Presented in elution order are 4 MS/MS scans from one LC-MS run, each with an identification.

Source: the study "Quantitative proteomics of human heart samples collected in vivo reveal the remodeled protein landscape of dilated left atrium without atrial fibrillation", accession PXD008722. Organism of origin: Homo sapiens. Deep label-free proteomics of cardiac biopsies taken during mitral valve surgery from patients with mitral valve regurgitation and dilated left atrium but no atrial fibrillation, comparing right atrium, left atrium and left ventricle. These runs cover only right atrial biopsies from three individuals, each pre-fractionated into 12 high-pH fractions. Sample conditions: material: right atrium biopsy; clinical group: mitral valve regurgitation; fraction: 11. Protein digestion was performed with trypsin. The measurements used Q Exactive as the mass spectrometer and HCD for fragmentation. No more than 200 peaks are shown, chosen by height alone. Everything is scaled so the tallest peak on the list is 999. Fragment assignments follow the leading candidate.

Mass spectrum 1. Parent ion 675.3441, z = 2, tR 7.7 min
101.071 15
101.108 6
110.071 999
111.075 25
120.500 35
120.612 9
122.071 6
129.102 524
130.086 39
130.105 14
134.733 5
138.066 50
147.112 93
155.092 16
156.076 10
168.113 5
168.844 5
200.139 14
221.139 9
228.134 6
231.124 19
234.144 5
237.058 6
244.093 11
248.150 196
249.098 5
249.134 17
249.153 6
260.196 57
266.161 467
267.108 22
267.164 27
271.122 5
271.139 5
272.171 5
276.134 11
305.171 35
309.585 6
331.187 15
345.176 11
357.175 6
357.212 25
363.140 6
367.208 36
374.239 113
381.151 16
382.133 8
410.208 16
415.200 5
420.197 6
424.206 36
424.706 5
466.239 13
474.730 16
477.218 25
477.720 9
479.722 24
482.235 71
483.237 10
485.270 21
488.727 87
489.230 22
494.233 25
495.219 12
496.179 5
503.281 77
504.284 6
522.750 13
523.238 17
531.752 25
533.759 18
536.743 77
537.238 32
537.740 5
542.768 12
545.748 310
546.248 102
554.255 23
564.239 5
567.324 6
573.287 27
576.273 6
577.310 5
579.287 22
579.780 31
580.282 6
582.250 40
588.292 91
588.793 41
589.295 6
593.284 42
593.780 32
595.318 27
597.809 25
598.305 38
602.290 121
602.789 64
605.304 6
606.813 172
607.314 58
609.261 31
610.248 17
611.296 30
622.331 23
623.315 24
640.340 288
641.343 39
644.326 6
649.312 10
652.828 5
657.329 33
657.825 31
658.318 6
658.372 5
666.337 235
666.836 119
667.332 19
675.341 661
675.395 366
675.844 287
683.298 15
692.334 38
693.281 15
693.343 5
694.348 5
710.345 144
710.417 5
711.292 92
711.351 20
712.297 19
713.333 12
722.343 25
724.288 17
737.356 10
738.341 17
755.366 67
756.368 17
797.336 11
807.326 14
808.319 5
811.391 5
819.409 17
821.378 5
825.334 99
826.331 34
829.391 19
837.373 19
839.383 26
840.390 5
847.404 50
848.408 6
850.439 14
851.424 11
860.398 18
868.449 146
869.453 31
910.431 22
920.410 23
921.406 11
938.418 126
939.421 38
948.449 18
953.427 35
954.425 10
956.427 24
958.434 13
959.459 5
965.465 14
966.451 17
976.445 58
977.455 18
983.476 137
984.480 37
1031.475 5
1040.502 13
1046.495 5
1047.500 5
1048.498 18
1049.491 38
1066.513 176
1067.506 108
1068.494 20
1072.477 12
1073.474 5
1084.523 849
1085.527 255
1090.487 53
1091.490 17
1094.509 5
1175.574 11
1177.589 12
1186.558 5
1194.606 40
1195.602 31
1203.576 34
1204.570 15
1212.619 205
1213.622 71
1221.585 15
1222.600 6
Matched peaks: 110.071 is immonium H; 1084.523 is y9; 675.341 is precursor++; 129.102 is y1-H2O; 266.161 is b2; 545.748 is b9++; 640.340 is y5; 675.844 is precursor++ iso1; 1085.527 is y9 iso1; 666.337 is precursor-H2O++; 1212.619 is y10; 248.150 is b2-H2O; 1066.513 is y9-H2O; 606.813 is y10++; 868.449 is y7; 710.345 is b6; 983.476 is y8; 602.290 is b10++; 666.836 is precursor-H2O++ iso1; 374.239 is y3; 546.248 is b9++ iso1; 147.112 is y1; 488.727 is b8++; 536.743 is b9-H2O++; 503.281 is y4; 482.235 is b4; 1213.622 is y10 iso1; 755.366 is y6; 602.789 is b10++ iso1; 976.445 is b8; 607.314 is y10++ iso1; 260.196 is y2; 1090.487 is b9; 847.404 is b7; 593.284 is b10-H2O++; 1194.606 is y10-H2O; 641.343 is y5 iso1; 130.086 is y1-NH3; 598.305 is y10-NH3++; 692.334 is b6-H2O; 984.480 is y8 iso1; 424.206 is b7++; 367.208 is b3; 1203.576 is b10; 593.780 is b10-H2O++ iso1; 869.453 is y7 iso1; 1195.602 is y10-H2O iso1; 267.164 is b2 iso1; 595.318 is b5; 111.075 is immonium H iso1; 597.809 is y10-H2O++; 494.233 is HENL internal; 357.212 is y3-NH3; 479.722 is b8-H2O++; 623.315 is y5-NH3; 622.331 is y5-H2O; 489.230 is b8++ iso1; 267.108 is HE internal; 485.270 is y4-H2O; 711.351 is b6 iso1; 667.332 is precursor-H2O++ iso2; 829.391 is b7-H2O; 533.759 is y9-H2O++; 977.455 is b8 iso1; 948.449 is a8; 249.134 is b2-NH3; 738.341 is y6-NH3; 966.451 is y8-NH3; 1091.490 is b9 iso1; 819.409 is a7; 756.368 is y6 iso1; 381.151 is HEN internal; 1204.570 is b10 iso1; 200.139 is NL-CO internal; 850.439 is y7-H2O; 965.465 is y8-H2O; 130.105 is y1-H2O iso1; 958.434 is b8-H2O; 1072.477 is b9-H2O; 542.768 is y9++; 495.219 is LN(deam)HE internal; 244.093 is EN internal; 1175.574 is a10; 851.424 is y7-NH3; 345.176 is KTD internal; 483.237 is b4 iso1; 737.356 is y6-H2O; 382.133 is N(deam)HE internal; 228.134 is NL internal; 848.408 is b7 iso1; 249.153 is b2-H2O iso1; 101.108 is immonium K; 504.284 is y4 iso1; 363.140 is HEN-H2O internal; 567.324 is a5; 357.175 is ENL internal; 424.706 is b7++ iso1; 577.310 is b5-H2O; 496.179 is N(deam)HEN internal; 249.098 is HE-H2O internal; 1073.474 is b9-H2O iso1; 415.200 is b7-H2O++; 693.343 is b6-H2O iso1
Sequences that fit:
1) HKTDLN(deam)HENLK - 0.99

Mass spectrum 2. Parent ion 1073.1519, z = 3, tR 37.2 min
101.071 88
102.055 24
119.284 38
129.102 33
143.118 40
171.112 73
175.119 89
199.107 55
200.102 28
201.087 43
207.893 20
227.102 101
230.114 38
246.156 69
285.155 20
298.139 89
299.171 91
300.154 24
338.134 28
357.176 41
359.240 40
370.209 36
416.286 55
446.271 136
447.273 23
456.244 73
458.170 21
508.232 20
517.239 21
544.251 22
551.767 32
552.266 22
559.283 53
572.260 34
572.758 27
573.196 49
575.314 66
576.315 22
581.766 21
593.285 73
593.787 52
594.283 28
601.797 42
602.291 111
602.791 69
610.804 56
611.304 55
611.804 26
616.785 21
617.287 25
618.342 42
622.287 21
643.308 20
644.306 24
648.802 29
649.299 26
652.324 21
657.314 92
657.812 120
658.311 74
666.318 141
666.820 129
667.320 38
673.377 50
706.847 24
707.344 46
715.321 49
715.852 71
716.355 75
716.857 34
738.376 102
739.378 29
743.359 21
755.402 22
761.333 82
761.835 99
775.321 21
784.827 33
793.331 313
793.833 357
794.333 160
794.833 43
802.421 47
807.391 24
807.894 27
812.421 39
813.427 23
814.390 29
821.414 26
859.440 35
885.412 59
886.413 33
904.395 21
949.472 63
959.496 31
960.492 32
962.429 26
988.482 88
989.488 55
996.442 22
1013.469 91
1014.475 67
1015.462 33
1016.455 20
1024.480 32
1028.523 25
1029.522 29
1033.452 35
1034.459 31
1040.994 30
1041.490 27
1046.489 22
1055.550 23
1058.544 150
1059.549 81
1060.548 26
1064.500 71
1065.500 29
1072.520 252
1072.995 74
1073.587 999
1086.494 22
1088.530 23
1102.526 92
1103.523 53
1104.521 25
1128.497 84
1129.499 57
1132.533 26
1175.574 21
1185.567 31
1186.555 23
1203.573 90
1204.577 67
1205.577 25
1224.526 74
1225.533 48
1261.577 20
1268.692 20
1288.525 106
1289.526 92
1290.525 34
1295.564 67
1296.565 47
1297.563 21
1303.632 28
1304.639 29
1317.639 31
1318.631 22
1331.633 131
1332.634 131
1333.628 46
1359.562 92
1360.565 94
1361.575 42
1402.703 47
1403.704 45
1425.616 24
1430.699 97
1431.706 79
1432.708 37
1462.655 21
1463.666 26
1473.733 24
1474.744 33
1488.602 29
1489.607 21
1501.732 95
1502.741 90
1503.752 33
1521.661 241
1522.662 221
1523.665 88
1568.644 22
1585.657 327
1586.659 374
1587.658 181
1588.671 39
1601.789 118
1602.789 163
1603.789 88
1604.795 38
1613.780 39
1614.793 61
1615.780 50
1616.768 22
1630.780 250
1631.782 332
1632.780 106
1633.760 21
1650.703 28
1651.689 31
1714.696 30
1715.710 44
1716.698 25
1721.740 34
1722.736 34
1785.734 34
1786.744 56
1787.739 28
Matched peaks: 1586.659 is y13 iso1; 793.833 is y13++ iso1; 1631.782 is b15 iso1; 1585.657 is y13; 793.331 is y13++; 1630.780 is b15; 1521.661 is y13-CH4SO; 1522.662 is y13-CH4SO iso1; 1587.658 is y13 iso2; 1602.789 is a15; 794.333 is y13++ iso2; 666.318 is b12++; 446.271 is y4; 1332.634 is b12 iso1; 1331.633 is b12; 666.820 is b12++ iso1; 657.812 is b12-NH3++; 602.291 is b11++; 1288.525 is y10; 1632.780 is b15 iso2; 738.376 is y6; 227.102 is EP internal; 761.835 is y13-CH4SO++ iso1; 1430.699 is b13; 1501.732 is b14; 1360.565 is y11 iso1; 1289.526 is y10 iso1; 1102.526 is b10; 1359.562 is y11; 657.314 is b12-H2O++; 299.171 is b3; 1013.469 is y8; 1203.573 is b11; 1502.741 is b14 iso1; 175.119 is y1; 298.139 is AEP internal; 988.482 is b9; 1523.665 is y13-CH4SO iso2; 101.071 is immonium Q; 1603.789 is a15 iso1; 1128.497 is y9; 761.333 is y13-CH4SO++; 1431.706 is b13 iso1; 716.355 is b13++ iso1; 1224.526 is y10-CH4SO; 658.311 is b12-NH3++ iso1; 171.112 is b2; 593.285 is b11-H2O++; 1064.500 is y9-CH4SO; 715.852 is b13++; 246.156 is y2; 602.791 is b11++ iso1; 1295.564 is y11-CH4SO; 1204.577 is b11 iso1; 1014.475 is y8 iso1; 575.314 is y5; 949.472 is y8-CH4SO; 885.412 is y7; 1129.499 is y9 iso1; 1786.744 is y15 iso1; 199.107 is EP-CO internal; 989.488 is b9 iso1; 1103.523 is b10 iso1; 593.787 is b11-H2O++ iso1; 673.377 is b6; 573.196 is PEAC(cam)D internal; 1225.533 is y10-CH4SO iso1; 1402.703 is a13; 802.421 is b7; 1296.565 is y11-CH4SO iso1; 1333.628 is b12 iso2; 707.344 is b13-NH3++; 1403.704 is a13 iso1; 1715.710 is y14 iso1; 201.087 is AE internal; 794.833 is y13++ iso3; 1361.575 is y11 iso2; 143.118 is a2; 359.240 is y3; 1588.671 is y13 iso3; 1604.795 is a15 iso2; 230.114 is TQ internal; 667.320 is b12++ iso2; 1432.708 is b13 iso2; 370.209 is b4; 859.440 is b8; 1721.740 is y15-CH4SO; 1722.736 is y15-CH4SO iso1; 716.857 is b13++ iso2; 1785.734 is y15; 1290.525 is y10 iso2; 784.827 is y13-NH3++; 1474.744 is a14 iso1; 886.413 is y7 iso1; 1503.752 is b14 iso2; 960.492 is a9; 551.767 is b10++; 1185.567 is b11-H2O; 1714.696 is y14; 1488.602 is y12; 1065.500 is y9-CH4SO iso1; 1304.639 is a12 iso1; 739.378 is y6 iso1; 200.102 is AQ internal; 594.283 is b11-H2O++ iso2; 1303.632 is a12; 1787.739 is y15 iso2; 1650.703 is y14-CH4SO; 821.414 is y7-CH4SO; 1104.521 is b10 iso2; 1205.577 is b11 iso2; 1473.733 is a14; 706.847 is b13-H2O++; 300.154 is VAE internal; 102.055 is immonium E; 447.273 is y4 iso1; 1186.555 is b11-NH3; 576.315 is y5 iso1; 1568.644 is y13-NH3; 996.442 is y8-NH3; 552.266 is b10++ iso1; 1489.607 is y12 iso1; 1297.563 is y11-CH4SO iso2; 458.170 is PEAC(cam) internal; 1175.574 is a11
Sequences that fit:
1) VAQAFREGENTQVAEPEAC(cam)DQM(ox)YESLAR selected as M+2 - 0.99

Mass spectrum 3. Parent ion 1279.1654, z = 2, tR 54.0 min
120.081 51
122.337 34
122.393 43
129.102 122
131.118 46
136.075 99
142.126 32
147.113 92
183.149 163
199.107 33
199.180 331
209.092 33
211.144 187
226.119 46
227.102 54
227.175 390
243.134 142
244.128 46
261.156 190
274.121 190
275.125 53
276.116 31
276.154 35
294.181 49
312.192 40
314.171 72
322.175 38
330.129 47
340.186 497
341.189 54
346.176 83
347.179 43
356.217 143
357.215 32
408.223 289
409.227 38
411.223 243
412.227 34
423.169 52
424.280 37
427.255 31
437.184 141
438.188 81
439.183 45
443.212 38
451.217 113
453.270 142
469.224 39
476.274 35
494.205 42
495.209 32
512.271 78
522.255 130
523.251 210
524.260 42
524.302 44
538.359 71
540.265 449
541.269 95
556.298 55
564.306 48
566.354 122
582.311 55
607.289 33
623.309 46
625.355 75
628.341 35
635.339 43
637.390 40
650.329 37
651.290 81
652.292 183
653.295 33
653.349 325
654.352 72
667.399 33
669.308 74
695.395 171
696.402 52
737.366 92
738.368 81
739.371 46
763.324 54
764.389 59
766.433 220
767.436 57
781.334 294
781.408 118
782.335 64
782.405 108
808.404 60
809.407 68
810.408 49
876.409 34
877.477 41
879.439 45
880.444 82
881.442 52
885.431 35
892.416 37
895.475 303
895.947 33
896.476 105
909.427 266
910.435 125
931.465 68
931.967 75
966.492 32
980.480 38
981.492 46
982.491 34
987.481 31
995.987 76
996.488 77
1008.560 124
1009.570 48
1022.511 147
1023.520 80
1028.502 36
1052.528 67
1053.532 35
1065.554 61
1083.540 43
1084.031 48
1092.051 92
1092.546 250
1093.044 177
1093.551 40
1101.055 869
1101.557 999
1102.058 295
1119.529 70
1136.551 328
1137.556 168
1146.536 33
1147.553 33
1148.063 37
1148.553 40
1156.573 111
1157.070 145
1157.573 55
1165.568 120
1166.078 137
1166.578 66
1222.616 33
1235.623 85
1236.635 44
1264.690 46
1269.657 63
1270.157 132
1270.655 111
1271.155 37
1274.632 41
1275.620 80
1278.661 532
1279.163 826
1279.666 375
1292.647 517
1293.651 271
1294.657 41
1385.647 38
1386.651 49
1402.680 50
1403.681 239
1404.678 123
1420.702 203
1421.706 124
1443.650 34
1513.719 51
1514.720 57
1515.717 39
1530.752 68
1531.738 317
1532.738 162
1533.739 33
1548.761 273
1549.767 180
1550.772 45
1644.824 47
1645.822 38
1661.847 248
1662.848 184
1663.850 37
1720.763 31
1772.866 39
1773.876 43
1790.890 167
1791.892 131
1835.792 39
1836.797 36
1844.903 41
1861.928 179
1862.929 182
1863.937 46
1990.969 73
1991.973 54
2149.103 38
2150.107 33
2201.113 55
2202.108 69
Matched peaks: 1101.557 is y19++ iso1; 1101.055 is y19++; 1279.163 is precursor++ iso1; 1278.661 is precursor++; 1292.647 is y11; 340.186 is LEP internal; 540.265 is PLEAE internal; 227.175 is b2; 1279.666 is precursor++ iso2; 199.180 is a2; 1136.551 is y9; 653.349 is PLEAEI internal; 1531.738 is y13-NH3; 895.475 is b8; 1102.058 is y19++ iso2; 781.334 is y6; 408.223 is y3; 1548.761 is y13; 1293.651 is y11 iso1; 909.427 is y7; 1092.546 is y19-NH3++; 1661.847 is y14; 411.223 is PLEA internal; 1403.681 is y12-NH3; 766.433 is b7; 523.251 is y4; 1420.702 is y12; 261.156 is y2; 211.144 is PL internal; 1662.848 is y14 iso1; 652.292 is y5; 1862.929 is y16 iso1; 1549.767 is y13 iso1; 1861.928 is y16; 1093.044 is y19-NH3++ iso1; 695.395 is b6; 1137.556 is y9 iso1; 1790.890 is y15; 183.149 is PL-CO internal; 1532.738 is y13-NH3 iso1; 1022.511 is y8; 1157.070 is y20-H2O++ iso1; 356.217 is b3; 453.270 is b4; 243.134 is LE internal; 1166.078 is y20++ iso1; 1270.157 is precursor-NH3++; 1791.892 is y15 iso1; 910.435 is y7 iso1; 1008.560 is b9; 1421.706 is y12 iso1; 1404.678 is y12-NH3 iso1; 129.102 is y1-H2O; 566.354 is b5; 1165.568 is y20++; 1156.573 is y20-H2O++; 1270.655 is precursor-NH3++ iso1; 896.476 is b8 iso1; 541.269 is PLEAE internal iso1; 1092.051 is y19-H2O++; 147.113 is y1; 1235.623 is y10; 1023.520 is y8 iso1; 1275.620 is y11-NH3; 996.488 is y17++ iso1; 995.987 is y17++; 931.967 is y16++ iso1; 1990.969 is y17; 654.352 is PLEAEI internal iso1; 314.171 is LEA internal; 538.359 is a5; 1119.529 is y9-NH3; 2202.108 is y19 iso1; 1530.752 is y13-H2O; 931.465 is y16++; 1052.528 is y18++; 1166.578 is y20++ iso2; 782.335 is y6 iso1; 1269.657 is precursor-H2O++; 767.436 is b7 iso1; 2201.113 is y19; 1157.573 is y20-H2O++ iso2; 1991.973 is y17 iso1; 763.324 is y6-H2O; 227.102 is EP internal; 341.189 is LEP internal iso1; 696.402 is b6 iso1; 120.081 is immonium F; 1009.570 is b9 iso1; 1644.824 is y14-NH3; 330.129 is EAE internal; 244.128 is y2-NH3; 1863.937 is y16 iso2; 1550.772 is y13 iso2; 1236.635 is y10 iso1; 1773.876 is y15-H2O iso1; 1844.903 is y16-NH3; 1274.632 is y11-H2O; 1294.657 is y11 iso2; 1093.551 is y19-NH3++ iso2; 1772.866 is y15-H2O; 1645.822 is y14-NH3 iso1; 443.212 is LEAE internal; 2149.103 is b19; 409.227 is y3 iso1; 322.175 is LEP-H2O internal; 1271.155 is precursor-NH3++ iso2; 1663.850 is y14 iso2; 412.227 is PLEA internal iso1; 209.092 is EP-H2O internal; 653.295 is y5 iso1; 895.947 is y15++; 199.107 is EP-CO internal; 1533.739 is y13-NH3 iso2; 667.399 is a6; 2150.107 is b19 iso1; 987.481 is y17-NH3++
Sequences that fit:
1) LLEPLEAEIQQGVNLKEEDFNK selected as M+1 - 0.99

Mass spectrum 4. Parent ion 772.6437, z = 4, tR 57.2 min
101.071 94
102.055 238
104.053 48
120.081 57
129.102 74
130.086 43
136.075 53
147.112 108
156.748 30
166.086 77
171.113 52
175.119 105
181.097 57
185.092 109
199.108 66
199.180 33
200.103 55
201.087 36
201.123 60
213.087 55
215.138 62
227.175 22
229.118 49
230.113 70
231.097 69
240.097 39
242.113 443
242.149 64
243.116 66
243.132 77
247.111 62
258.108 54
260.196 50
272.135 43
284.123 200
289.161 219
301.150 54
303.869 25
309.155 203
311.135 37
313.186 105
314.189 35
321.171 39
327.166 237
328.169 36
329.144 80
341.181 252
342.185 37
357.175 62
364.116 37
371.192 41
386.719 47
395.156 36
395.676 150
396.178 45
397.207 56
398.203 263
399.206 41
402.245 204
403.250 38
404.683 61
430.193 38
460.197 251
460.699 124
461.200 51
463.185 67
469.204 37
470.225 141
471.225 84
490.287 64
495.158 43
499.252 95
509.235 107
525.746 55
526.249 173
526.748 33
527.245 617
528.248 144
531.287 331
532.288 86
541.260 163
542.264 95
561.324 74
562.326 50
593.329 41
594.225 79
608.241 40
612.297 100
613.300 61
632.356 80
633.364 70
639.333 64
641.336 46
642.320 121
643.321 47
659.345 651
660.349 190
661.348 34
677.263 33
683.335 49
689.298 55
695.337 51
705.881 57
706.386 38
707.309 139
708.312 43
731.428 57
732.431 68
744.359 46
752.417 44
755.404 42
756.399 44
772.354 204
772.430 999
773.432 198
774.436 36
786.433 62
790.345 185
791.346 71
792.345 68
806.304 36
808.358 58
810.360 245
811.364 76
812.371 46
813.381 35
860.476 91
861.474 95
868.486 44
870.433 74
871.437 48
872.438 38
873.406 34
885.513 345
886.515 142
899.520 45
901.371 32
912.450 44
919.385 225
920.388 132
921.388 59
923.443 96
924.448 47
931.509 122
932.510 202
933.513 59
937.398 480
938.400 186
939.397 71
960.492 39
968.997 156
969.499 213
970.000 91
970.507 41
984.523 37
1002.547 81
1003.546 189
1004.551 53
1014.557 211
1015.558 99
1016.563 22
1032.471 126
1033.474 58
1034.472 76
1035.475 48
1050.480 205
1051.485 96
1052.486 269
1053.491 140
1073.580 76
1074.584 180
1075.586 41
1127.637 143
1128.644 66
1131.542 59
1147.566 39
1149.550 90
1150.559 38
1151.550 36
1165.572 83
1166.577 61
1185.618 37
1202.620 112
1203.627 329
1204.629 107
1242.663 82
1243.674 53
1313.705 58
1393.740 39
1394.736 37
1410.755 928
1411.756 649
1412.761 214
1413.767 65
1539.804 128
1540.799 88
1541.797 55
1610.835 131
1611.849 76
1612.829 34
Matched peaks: 1410.755 is y12; 659.345 is y5; 1411.756 is y12 iso1; 527.245 is PTQAE internal; 937.398 is b8; 885.513 is y7; 531.287 is y4; 1052.486 is b9 iso2; 398.203 is PTQA internal; 102.055 is immonium E; 327.166 is PTQ internal; 919.385 is b8-H2O; 289.161 is y2; 1412.761 is y12 iso2; 969.499 is y17++ iso1; 1014.557 is y8; 1050.480 is b9; 402.245 is y3; 309.155 is PTQ-H2O internal; 284.123 is PAD internal; 660.349 is y5 iso1; 938.400 is b8 iso1; 790.345 is b7-H2O; 526.249 is PADLE internal; 968.997 is y17++; 528.248 is PTQAE internal iso1; 1127.637 is y9; 886.515 is y7 iso1; 1053.491 is b9 iso3; 707.309 is b6; 920.388 is b8-H2O iso1; 1610.835 is y14; 1539.804 is y13; 1032.471 is b9-H2O; 642.320 is y5-NH3; 175.119 is y1; 1015.558 is y8 iso1; 1051.485 is b9 iso1; 101.071 is immonium Q; 970.000 is y17++ iso2; 1149.550 is b10; 1540.799 is y13 iso1; 532.288 is y4 iso1; 1242.663 is y10; 329.144 is QAE internal; 594.225 is b5; 243.132 is EL internal; 1611.849 is y14 iso1; 1034.472 is b9-H2O iso2; 939.397 is b8 iso2; 791.346 is b7-H2O iso1; 230.113 is TQ internal; 231.097 is TE internal; 792.345 is b7-H2O iso2; 463.185 is b4; 1128.644 is y9 iso1; 199.108 is PT internal; 1413.767 is y12 iso3; 639.333 is PADLEL internal; 242.149 is LQ internal; 215.138 is LT internal; 247.111 is b2; 357.175 is ELN internal; 201.123 is DL-CO internal; 1131.542 is b10-H2O; 921.388 is b8-H2O iso2; 808.358 is b7; 1313.705 is y11; 1033.474 is b9-H2O iso1; 181.097 is PT-H2O internal; 705.881 is y12++; 397.207 is PADL internal; 213.087 is TE-H2O internal; 689.298 is b6-H2O; 1541.797 is y13 iso2; 200.103 is QA internal; 258.108 is QE internal; 301.150 is TQA internal; 1243.674 is y10 iso1; 171.113 is PT-CO internal; 229.118 is DL internal; 1035.475 is b9-H2O iso3; 104.053 is immonium M; 386.719 is y6++; 643.321 is y5-NH3 iso1; 744.359 is b7-CH4SO; 641.336 is y5-H2O; 868.486 is y7-NH3; 495.158 is M(ox)SEM internal; 272.135 is y2-NH3; 708.312 is b6 iso1; 755.404 is y6-NH3; 371.192 is LQE internal; 970.507 is y17++ iso3; 399.206 is PTQA internal iso1; 240.097 is QE-H2O internal; 1393.740 is y12-NH3; 321.171 is y5-H2O++; 960.492 is y17-NH3++; 403.250 is y3 iso1; 1150.559 is b10 iso1; 706.386 is y12++ iso1; 430.193 is TQAE internal; 364.116 is M(ox)SE internal; 1394.736 is y12-NH3 iso1; 311.135 is QAE-H2O internal; 328.169 is PTQ internal iso1; 201.087 is AE internal; 873.406 is b8-CH4SO; 661.348 is y5 iso2; 199.180 is LL-CO internal; 227.175 is LL internal; 1016.563 is y8 iso2
Sequences that fit:
1) VM(ox)SEMLTELVPTQAEPADLELLQELNR selected as M+2 - 0.98